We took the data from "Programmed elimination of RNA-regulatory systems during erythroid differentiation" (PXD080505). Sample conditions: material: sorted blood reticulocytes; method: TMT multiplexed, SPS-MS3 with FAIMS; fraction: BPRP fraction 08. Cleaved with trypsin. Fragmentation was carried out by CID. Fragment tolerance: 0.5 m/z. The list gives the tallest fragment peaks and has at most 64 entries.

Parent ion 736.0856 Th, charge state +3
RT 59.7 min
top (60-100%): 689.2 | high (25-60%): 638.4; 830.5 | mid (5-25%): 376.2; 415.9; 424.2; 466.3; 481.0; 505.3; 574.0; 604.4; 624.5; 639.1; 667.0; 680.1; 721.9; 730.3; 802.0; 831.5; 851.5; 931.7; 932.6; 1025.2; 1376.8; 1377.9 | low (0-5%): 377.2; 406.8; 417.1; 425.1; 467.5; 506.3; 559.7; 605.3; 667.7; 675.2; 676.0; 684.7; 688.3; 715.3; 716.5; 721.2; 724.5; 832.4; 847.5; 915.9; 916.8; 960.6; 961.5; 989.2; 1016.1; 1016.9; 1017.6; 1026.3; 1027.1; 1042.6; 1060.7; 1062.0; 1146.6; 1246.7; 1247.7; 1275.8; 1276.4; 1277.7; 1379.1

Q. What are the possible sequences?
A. [TMT6plex]-K[TMT6plex]MEIWETPEVEK[TMT6plex] [99%]

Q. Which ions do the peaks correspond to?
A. 376.2 y1; 505.3 y2; 604.4 y3; 830.5 y5; 415.9 y5++; 931.7 y6; 466.3 y6++; 1246.7 y8; 847.5 b3; 424.2 b3++; 960.6 b4; 481.0 b4++; 1146.6 b5; 574.0 b5++; 1275.8 b6; 638.4 b6++; 1376.8 b7; 689.2 b7++; 802.0 b9++; 851.5 b10++; 915.9 b11++; 715.3 y4-H2O; 730.3 p-H2O+++; 506.3 y2 13C; 605.3 y3 13C; 716.5 y4-H2O 13C; 831.5 y5 13C; 961.5 b4 13C; 1247.7 y8 13C; 1377.9 b7 13C

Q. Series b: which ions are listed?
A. b3, b4, b5, b6, b7, b9, b10 and b11.

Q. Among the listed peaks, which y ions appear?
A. y1, y2, y3, y5, y6 and y8.

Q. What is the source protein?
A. EH domain-binding protein 1-like protein 1 (Ehbp1l1, Q99MS7, Mus musculus), residues 954 to 965.

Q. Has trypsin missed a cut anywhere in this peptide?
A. 1, located after K1.